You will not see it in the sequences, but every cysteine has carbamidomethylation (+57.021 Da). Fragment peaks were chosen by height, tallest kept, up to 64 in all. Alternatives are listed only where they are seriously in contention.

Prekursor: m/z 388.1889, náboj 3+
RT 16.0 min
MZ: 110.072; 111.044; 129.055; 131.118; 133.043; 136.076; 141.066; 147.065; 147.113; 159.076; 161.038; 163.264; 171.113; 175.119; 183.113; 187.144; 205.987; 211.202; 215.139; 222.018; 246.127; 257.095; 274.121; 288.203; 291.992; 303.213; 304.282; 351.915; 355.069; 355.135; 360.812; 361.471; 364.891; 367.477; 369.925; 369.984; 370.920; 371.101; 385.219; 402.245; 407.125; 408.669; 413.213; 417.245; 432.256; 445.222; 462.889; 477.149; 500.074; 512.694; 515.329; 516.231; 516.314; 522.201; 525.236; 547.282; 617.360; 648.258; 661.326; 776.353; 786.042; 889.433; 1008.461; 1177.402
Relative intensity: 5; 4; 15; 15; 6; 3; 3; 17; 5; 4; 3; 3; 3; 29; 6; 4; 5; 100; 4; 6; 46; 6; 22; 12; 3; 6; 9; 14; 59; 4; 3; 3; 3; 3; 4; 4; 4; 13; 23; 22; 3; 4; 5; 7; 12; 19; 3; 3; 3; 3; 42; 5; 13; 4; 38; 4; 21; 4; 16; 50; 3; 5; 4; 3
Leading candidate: ICLDNDERK
Estimated confidence: confident
Mods: only the fixed ones
Calculated mass: 1161.5448 Da
Error: +0.0 ppm
Matched intensity: 30%
Species: Homo sapiens
Order taken from the database: none
Fragment matches: {"imm C(cam)": 133.043, "y1": 147.113, "a2": 246.127, "b2": 274.121, "y2": 303.213, "y3": 432.256, "y7(2+)": 445.222, "y8-H2O(2+)": 516.231, "y8(2+)": 525.236, "y4": 547.282, "y5": 661.326, "y6": 776.353, "y7": 889.433}

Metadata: Biological source: Homo sapiens. Experimental condition: strain: U2OS; material: cells; extract: SUMO-modified peptides enriched; method: Q Exactive HF, fractionated; fraction: fraction 0. Protease used: trypsin. The data were collected using HCD fragmentation.